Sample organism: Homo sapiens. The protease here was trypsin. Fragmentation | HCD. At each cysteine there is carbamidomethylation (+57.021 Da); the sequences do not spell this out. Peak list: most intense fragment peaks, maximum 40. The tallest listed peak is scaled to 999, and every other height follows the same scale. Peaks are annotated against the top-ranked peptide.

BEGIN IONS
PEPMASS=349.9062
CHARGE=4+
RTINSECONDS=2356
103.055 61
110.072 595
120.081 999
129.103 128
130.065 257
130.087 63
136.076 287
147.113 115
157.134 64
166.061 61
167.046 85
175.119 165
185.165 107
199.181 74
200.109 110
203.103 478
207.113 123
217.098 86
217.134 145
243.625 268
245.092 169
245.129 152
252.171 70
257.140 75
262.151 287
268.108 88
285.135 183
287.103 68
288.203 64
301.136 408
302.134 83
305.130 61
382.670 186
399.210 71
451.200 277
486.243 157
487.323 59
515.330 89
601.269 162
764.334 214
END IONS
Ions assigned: 175.119 = y1 | 262.151 = y2 | 399.210 = y3 | 200.109 = y3 2+ | 486.243 = y4 | 243.625 = y4 2+ | 601.269 = y5 | 301.136 = y5 2+ | 764.334 = y6 | 382.670 = y6 2+ | 451.200 = y7 2+ | 257.140 = FH-CO internal | 285.135 = FH internal | 110.072 = imm(H) | 120.081 = imm(F) | 136.076 = imm(Y)
Call: NSFFHYDSHSR
Conf.: 0.99
Could also be: none
Chemical formula: C62H81N19O19
Precursor mass error: +0.1 ppm
Explained intensity: 62%
Organism: Homo sapiens
Precursor neutral mass: 1395.596 Da
Residues the ladder does not order: N1-F4